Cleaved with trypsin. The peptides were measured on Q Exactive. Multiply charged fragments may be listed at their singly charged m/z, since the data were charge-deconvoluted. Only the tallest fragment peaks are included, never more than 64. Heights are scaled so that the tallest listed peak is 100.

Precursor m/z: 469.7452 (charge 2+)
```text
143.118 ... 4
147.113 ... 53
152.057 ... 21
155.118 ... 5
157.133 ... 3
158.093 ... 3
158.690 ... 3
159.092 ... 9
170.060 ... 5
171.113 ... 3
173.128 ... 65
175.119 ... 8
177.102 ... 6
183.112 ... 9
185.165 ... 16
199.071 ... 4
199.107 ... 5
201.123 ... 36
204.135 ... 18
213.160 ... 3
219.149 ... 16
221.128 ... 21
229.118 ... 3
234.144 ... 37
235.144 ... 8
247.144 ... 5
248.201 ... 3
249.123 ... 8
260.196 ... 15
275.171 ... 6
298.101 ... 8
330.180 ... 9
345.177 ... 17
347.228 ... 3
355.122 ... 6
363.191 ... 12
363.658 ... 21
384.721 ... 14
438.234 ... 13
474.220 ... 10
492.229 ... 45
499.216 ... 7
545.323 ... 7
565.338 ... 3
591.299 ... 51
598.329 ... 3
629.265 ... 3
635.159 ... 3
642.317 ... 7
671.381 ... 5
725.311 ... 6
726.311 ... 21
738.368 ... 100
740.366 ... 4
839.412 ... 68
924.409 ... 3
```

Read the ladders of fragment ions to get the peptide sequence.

With m/z 469.7452 and charge 2+, the precursor has a neutral mass of 937.476 Da.

y series, C-terminal end first, starting from the mass of water plus a proton (19.018):
y1 147.113: +128.095 = K
y2 234.144: +87.031 = S
y3 363.191: +129.047 = E
y4 492.229: +129.038 = E
y5 591.299: +99.070 = V
y6 738.368: +147.069 = F
y7 839.412: +101.044 = T
From the final y ion to the full peptide (MH+): 99.07 = V

The matching sequence is VTFVEESK, which has a calculated mass of 937.476 Da.

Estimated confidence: 99%
Identified fragments: 147.11 -> y1, 234.14 -> y2, 363.19 -> y3, 492.23 -> y4, 591.30 -> y5, 738.37 -> y6, 839.41 -> y7, 201.12 -> b2, 345.18 -> y3-H2O, 474.22 -> y4-H2O, 183.11 -> b2-H2O, 330.18 -> b3-H2O, 173.13 -> a2, 219.15 -> internal FV-CO, 221.13 -> internal TF-CO, 229.12 -> internal VE, 247.14 -> internal FV, 249.12 -> internal TF